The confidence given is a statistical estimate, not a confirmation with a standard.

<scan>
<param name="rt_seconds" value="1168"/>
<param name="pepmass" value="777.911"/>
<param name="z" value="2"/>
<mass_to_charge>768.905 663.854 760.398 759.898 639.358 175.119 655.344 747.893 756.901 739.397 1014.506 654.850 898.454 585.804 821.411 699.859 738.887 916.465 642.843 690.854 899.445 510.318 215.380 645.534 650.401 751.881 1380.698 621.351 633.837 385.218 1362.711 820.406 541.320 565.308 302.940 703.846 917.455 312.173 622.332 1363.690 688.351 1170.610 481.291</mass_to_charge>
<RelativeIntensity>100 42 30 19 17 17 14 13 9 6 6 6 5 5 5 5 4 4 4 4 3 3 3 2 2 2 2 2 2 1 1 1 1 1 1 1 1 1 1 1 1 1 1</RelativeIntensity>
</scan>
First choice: LDRRPYDEVVHR, probability 0.99
Modified residues: none
Chemical formula: C67H107N23O20
Share of listed intensity explained: 68%
Backbone bonds with an ion: 8 of 11
Source protein: NADH dehydrogenase/NAD(P)H nitroreductase (FRAAL2428, Q0RN18)
Species: Frankia alni
Ions assigned: 175.12 is y1, 312.17 is y2, 385.22 is b3, 510.32 is y4, 541.32 is b4, 585.80 is y9^2, 621.35 is b5-NH3, 622.33 is b10^2, 639.36 is y5, 654.85 is y10-H2O^2, 655.34 is y10-NH3^2, 663.85 is y10^2, 690.85 is b11^2, 768.91 is p-H2O^2, 898.45 is b7-H2O, 899.45 is b7-NH3, 916.47 is b7, 917.46 is y7, 1014.51 is y8, 1170.61 is y9, 1363.69 is b11-NH3, 1380.70 is b11

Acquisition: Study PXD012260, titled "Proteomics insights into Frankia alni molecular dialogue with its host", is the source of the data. organism=Frankia alni ACN14a. Experimental condition: strain: ACN14a. The enzyme used for digestion was trypsin. Which instrument? Q Exactive.